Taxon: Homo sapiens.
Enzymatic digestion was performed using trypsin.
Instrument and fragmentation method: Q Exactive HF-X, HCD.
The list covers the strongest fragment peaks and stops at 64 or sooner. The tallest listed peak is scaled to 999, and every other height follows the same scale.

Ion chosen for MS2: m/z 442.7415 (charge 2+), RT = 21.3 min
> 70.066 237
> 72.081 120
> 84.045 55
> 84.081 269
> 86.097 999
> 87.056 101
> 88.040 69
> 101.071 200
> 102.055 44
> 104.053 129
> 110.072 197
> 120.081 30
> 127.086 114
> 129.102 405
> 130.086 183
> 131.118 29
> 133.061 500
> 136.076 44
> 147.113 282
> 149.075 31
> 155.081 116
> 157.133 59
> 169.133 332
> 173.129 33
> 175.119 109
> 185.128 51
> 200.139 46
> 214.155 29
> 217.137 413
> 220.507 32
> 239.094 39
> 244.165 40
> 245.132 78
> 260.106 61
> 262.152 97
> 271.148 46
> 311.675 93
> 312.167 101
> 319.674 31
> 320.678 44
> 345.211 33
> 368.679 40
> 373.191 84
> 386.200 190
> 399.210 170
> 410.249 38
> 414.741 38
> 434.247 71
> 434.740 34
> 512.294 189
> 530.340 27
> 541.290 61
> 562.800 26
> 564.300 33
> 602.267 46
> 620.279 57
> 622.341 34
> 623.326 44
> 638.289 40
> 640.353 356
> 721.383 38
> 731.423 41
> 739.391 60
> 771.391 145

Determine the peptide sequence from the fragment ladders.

The precursor's neutral mass is 883.468 Da, given m/z 442.7415 and charge 2+.

Starting from water plus a proton (19.018), the y series reads from the C-terminus:
y1 175.119: +156.101 = R
y2 262.152: +87.033 = S
y3 399.210: +137.058 = H
y4 512.294: +113.084 = L/I
y5 640.353: +128.059 = Q
y6 771.391: +131.038 = M
Beyond the last y ion, up to the whole peptide (MH+): 113.08 = L/I

In the b series, reading runs from the N-terminus and begins at a proton (1.007):
b2 245.132: +244.125 = a gap that fits F + P, or L/I + M (order open)
b3 373.191: +128.059 = Q
b5 623.326: +250.135 = a gap that fits H + L/I (order open)
From the last b ion to the whole peptide (MH+, less water): 243.14 = a gap that fits D + K, or R + S (order open)

The match is the peptide IMQIHSR. Its calculated mass is 883.470 Da. These steps cannot tell L from I.

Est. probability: 0.99
Marked peaks:
175.12 → y1
262.15 → y2
399.21 → y3
512.29 → y4
640.35 → y5
320.68 → y5²⁺
771.39 → y6
386.20 → y6²⁺
245.13 → b2
373.19 → b3
623.33 → b5
312.17 → b5²⁺
622.34 → y5-H2O
311.68 → y5-H2O²⁺
217.14 → a2
260.11 → MQ internal
84.05 → immonium Q-NH3
86.10 → immonium L/I
101.07 → immonium Q
104.05 → immonium M
110.07 → immonium H